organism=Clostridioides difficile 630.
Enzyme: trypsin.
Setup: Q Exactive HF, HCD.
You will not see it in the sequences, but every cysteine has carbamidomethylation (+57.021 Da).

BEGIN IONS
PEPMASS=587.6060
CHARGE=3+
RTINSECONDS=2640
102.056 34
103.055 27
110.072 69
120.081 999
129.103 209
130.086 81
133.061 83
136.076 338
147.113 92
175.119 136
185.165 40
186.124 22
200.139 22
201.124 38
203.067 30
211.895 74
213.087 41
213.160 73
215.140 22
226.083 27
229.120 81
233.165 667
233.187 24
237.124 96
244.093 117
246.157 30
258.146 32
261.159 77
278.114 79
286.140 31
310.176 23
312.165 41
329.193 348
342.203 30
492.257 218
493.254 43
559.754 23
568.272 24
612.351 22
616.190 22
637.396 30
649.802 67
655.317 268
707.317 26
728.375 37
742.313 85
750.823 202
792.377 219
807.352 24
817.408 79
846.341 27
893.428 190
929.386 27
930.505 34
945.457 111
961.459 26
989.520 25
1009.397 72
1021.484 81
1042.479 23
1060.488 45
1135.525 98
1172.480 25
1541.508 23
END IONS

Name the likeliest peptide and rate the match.
FISDYNQTHYYPGR
Conf.: 99%

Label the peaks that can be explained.
110.072 imm. H | 120.081 imm. F | 136.076 imm. Y | 175.119 y1 | 201.124 int IS | 203.067 int SD | 233.165 a2 | 261.159 b2 | 278.114 int YN | 312.165 y3-NH3 | 329.193 y3 | 492.257 y4 | 559.754 y9-NH3^2 | 568.272 y9^2 | 649.802 y10^2 | 655.317 y5 | 707.317 y11^2 | 742.313 y12-NH3^2 | 750.823 y12^2 | 792.377 y6 | 893.428 y7 | 1021.484 y8 | 1135.525 y9